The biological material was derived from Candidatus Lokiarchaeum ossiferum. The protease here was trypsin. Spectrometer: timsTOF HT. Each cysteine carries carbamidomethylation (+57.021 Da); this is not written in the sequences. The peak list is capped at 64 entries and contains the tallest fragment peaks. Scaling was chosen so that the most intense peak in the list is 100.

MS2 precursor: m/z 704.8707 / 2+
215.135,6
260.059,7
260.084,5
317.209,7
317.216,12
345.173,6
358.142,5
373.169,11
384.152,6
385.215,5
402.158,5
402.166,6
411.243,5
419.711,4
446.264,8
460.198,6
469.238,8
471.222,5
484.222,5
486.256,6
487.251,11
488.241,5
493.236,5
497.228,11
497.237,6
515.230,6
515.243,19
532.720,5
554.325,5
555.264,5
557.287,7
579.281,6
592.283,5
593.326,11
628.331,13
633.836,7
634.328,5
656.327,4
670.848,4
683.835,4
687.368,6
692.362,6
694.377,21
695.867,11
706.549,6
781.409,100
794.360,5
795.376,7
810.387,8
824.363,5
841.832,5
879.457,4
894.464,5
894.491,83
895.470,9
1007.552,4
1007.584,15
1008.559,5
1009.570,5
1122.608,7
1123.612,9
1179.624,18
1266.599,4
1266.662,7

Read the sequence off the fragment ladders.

The neutral mass is 1407.727 Da for the 2+ precursor at m/z 704.8707.

Starting from water plus a proton (19.018), the y series reads from the C-terminus:
y 317.216: +298.198 = a gap (residues unknown)
y 446.264: +129.048 = E
y 593.326: +147.062 = F
y 694.377: +101.051 = T
y 781.409: +87.032 = S
y 894.491: +113.082 = L/I
y 1007.584: +113.093 = L/I
y 1122.608: +115.024 = D
y 1179.624: +57.016 = G
y 1266.662: +87.038 = S
Delta (MH+ - last y): 142.07 = possibly A + A

b series, read from the N-terminus, beginning at a proton (1.007):
b 402.166: +401.159 = a gap (residues unknown)
b 515.243: +113.077 = L/I
b 628.331: +113.088 = L/I

The steps fix (142.07 Da)SGDLLSTFE(298.198 Da), where a mass stands for residues that they leave open. Read L as L or I.

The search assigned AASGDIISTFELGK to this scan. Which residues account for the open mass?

142.07: AA, 142.074 by calculation
298.198: LGK, 298.200 by calculation
Peptide mass: 1407.725 Da (calculated).

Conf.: 99%
Fragment matches: y3+ = 317.216 | int SGDI = 373.169 | b5-H2O+ = 384.152 | b5+ = 402.166 | y4+ = 446.264 | a6+ = 487.251 | b6-H2O+ = 497.237 | b6+ = 515.243 | y5+ = 593.326 | b7+ = 628.331 | y12++ = 633.836 | y6+ = 694.377 | precursor-H2O++ = 695.867 | y7+ = 781.409 | y8+ = 894.491 | y9+ = 1007.584 | y10+ = 1122.608 | y10+ isotope = 1123.612 | y11+ = 1179.624 | y12+ = 1266.662